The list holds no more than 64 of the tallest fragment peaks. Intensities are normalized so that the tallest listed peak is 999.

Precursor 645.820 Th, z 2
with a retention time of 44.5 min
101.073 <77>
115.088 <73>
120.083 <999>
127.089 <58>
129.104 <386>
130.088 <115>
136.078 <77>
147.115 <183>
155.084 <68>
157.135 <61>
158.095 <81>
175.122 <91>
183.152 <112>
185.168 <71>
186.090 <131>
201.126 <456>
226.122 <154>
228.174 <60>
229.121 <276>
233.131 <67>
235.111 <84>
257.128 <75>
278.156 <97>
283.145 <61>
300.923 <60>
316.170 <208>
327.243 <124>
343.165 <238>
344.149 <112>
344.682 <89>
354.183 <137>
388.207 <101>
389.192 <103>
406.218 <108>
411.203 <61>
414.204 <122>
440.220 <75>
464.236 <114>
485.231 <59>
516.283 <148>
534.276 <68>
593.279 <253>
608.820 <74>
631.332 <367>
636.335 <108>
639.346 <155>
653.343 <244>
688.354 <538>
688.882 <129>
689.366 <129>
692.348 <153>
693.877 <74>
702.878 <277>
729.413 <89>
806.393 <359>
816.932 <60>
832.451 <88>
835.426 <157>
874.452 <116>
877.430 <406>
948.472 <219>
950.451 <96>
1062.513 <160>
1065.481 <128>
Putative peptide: DLNAANVESAMR (high)
Modifications: none
Calculated mass: 1289.6034 Da
Cleavages seen: 8 of 11
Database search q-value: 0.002
Protein match: Large ribosomal subunit protein uL11 (rplK, A0A4V3J033)
Species: Carnobacterium divergens
Peptide ends: one end was not made by the enzyme
Residues whose order the peaks leave open: D1-L2, S9-M11
Ion assignments:
ion	m/z
y1-NH3	158.095
y1	175.122
a2	201.126
b2	229.121
internal NAA	257.128
b3	343.165
b4	414.204
y4	464.236
y5	593.279
y6	692.348
y7	806.393
y8	877.430
y9	948.472
y10	1062.513

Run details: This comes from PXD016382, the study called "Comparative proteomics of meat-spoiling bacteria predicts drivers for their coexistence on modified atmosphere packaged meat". Proteins were cut into peptides with trypsin. Mass spectrometer Q Exactive HF-X, fragmentation HCD.